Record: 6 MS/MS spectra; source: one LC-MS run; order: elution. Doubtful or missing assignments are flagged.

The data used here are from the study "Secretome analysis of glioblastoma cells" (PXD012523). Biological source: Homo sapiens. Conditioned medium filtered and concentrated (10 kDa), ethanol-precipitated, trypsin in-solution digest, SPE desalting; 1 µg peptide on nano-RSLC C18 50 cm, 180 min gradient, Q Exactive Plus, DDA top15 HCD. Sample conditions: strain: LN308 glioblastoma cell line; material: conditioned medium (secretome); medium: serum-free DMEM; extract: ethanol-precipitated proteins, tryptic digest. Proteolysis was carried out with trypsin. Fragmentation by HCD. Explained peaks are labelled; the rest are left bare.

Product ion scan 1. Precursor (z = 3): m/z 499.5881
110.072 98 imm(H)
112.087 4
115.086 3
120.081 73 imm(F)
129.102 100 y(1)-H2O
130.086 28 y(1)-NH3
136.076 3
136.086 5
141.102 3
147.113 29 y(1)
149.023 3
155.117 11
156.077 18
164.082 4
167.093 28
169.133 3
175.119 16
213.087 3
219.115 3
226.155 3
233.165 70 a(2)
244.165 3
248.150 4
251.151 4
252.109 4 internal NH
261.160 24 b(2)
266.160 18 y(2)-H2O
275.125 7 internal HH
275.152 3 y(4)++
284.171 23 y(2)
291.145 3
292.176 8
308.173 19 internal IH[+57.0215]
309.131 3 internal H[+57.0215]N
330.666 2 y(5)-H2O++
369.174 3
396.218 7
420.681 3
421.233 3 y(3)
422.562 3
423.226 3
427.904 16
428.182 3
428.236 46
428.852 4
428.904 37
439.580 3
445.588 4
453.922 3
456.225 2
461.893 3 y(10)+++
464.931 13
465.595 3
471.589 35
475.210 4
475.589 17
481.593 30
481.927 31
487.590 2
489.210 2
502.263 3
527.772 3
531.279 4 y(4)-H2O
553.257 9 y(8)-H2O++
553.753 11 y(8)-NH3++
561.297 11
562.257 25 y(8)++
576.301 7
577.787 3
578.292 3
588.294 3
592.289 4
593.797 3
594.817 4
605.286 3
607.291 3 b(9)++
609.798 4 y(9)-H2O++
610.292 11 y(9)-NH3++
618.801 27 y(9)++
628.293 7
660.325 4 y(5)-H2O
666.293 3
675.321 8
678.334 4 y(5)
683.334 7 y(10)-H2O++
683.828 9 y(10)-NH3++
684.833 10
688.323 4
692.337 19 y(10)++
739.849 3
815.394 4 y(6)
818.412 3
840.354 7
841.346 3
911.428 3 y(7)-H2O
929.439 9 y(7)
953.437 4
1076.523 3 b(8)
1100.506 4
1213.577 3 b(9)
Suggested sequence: LFIH[+57.0215]NHEQHHK 90%
Molecular formula: C67H97N23O17; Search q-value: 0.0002; Protein match: Procollagen-lysine,2-oxoglutarate 5-dioxygenase 1 (PLOD1, Q02809); Organism: Homo sapiens

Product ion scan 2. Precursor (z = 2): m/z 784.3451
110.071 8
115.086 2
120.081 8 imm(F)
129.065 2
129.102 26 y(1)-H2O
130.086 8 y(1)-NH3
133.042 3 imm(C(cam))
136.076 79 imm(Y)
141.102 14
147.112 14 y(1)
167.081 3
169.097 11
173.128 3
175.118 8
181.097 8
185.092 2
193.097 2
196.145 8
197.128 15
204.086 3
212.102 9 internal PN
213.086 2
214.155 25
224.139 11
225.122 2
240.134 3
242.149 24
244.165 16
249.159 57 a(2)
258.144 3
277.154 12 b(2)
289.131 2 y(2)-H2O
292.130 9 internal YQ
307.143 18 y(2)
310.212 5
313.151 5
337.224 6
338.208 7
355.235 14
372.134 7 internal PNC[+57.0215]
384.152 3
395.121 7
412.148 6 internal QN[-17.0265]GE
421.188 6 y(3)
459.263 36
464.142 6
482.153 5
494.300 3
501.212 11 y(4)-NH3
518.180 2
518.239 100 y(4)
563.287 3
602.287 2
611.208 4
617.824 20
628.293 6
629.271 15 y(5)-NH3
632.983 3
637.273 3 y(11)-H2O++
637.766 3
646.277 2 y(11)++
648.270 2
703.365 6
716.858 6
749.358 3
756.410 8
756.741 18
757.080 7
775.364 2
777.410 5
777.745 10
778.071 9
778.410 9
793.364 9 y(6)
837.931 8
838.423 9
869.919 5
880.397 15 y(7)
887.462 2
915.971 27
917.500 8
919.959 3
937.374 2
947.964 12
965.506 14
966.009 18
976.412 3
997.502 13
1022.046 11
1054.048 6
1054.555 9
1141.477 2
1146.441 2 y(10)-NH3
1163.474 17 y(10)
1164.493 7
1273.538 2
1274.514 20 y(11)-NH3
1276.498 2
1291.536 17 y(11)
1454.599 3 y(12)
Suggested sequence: IYQN[-17.0265]GESFQPNC[+57.0215]K 70%; alternatively another sequence or form 30%

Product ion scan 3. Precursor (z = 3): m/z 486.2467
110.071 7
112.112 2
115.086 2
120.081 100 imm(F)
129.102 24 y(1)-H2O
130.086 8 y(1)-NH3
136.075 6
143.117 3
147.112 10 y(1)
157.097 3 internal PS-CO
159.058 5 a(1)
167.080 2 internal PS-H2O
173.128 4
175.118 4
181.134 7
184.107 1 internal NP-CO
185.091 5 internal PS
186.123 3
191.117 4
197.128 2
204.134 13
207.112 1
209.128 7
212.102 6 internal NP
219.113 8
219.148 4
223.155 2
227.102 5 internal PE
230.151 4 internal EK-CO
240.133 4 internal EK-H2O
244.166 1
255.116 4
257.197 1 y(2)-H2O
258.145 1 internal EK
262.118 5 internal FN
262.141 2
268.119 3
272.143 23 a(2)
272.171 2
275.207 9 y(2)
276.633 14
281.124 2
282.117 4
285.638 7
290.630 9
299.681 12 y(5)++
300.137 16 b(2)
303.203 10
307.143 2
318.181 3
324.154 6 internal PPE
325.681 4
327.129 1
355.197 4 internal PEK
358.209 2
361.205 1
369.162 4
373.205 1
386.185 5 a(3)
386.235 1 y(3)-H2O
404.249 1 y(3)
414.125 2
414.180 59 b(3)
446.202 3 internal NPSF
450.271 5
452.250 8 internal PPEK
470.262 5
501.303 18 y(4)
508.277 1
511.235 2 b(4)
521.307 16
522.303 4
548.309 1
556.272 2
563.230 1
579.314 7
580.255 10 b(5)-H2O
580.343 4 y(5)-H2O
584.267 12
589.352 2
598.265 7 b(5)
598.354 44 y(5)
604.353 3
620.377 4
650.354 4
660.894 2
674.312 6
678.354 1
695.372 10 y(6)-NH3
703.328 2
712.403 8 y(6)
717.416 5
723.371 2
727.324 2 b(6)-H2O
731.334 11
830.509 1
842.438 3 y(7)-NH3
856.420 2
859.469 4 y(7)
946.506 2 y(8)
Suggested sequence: [+26.0157]-C[+57.0215]LNPSFNPPEKK 90%
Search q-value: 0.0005; Protein match: Follistatin-related protein 1 (FSTL1, Q12841); Organism: Homo sapiens

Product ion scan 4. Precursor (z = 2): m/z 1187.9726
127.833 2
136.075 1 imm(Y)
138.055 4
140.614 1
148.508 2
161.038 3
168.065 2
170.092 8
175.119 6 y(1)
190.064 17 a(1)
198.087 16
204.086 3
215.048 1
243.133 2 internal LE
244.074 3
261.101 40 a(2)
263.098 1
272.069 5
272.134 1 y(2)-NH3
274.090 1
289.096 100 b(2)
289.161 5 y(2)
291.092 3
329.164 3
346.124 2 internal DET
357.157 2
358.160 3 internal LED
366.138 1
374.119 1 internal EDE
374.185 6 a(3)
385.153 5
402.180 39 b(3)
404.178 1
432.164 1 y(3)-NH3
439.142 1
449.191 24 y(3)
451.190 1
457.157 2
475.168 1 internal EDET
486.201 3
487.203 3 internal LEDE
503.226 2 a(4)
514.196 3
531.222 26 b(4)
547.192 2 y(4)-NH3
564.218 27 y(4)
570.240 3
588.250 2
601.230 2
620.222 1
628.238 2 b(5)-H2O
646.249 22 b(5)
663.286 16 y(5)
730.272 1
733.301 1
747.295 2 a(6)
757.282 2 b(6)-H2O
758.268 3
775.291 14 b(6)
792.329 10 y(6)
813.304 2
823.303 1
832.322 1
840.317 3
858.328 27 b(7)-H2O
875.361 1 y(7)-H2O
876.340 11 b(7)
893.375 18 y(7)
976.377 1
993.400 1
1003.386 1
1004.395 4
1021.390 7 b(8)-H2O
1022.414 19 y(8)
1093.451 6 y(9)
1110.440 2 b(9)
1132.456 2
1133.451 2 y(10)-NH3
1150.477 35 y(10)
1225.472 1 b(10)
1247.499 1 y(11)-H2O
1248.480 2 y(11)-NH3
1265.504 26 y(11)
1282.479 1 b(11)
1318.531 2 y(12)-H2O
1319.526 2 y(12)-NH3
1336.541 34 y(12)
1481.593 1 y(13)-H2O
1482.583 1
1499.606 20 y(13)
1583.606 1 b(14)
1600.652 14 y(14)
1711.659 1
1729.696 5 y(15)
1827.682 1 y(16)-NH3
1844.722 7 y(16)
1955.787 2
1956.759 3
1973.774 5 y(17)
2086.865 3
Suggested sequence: [+57.0215]-C[+57.0215]ALEDETYADGAETEVDC[+57.0215]NR 55%; alternatively another sequence or form 45%

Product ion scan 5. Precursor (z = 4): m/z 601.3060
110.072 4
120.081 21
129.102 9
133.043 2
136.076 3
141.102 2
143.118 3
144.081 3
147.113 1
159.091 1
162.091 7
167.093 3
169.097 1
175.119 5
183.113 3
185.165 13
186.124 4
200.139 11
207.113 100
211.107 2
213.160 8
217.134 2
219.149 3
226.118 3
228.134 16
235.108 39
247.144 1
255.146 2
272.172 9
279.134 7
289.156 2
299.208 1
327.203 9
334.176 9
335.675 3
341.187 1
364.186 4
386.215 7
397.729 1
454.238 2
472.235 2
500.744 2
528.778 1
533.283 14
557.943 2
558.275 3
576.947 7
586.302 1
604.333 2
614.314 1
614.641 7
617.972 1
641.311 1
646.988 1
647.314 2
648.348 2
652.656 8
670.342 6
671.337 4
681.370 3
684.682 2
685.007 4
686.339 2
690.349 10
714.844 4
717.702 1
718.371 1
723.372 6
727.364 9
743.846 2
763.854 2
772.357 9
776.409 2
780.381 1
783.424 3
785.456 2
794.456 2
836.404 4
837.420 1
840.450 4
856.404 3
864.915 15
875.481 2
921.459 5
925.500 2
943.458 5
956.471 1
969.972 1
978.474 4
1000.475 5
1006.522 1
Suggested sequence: no reliable match

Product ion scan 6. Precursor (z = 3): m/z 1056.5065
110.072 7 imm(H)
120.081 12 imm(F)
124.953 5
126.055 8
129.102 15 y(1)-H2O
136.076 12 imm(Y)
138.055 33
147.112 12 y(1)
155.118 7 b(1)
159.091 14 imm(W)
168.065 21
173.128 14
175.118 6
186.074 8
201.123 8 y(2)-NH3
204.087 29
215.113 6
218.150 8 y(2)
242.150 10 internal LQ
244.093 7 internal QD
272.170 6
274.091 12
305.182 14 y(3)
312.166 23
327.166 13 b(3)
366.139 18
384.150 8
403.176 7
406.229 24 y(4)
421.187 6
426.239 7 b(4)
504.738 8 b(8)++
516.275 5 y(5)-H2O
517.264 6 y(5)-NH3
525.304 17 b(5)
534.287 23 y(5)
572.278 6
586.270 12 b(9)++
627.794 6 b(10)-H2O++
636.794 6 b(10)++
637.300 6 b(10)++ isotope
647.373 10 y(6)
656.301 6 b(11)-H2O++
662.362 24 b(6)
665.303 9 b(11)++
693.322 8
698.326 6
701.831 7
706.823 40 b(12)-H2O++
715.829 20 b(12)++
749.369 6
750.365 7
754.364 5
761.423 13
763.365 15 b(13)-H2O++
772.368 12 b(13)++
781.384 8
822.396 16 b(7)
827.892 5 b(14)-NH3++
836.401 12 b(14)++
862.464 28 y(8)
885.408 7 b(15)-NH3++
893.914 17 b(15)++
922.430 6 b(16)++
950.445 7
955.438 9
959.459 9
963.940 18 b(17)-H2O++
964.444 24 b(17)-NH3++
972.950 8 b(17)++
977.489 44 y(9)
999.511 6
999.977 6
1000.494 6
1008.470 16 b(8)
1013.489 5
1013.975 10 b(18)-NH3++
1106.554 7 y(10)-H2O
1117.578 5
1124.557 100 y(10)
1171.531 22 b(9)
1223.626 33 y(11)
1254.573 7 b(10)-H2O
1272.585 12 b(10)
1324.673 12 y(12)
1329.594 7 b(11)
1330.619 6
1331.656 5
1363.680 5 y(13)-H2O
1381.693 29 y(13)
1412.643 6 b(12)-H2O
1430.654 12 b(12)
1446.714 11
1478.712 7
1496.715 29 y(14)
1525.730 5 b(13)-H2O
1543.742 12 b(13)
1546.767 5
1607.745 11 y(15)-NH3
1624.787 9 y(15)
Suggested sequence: [+26.0157]-KGDVVHC[+57.0215]WYTGTLQDGTVFDTNIQTSAK 90%
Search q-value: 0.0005; Protein match: Peptidyl-prolyl cis-trans isomerase FKBP3 (FKBP3, Q00688); Organism: Homo sapiens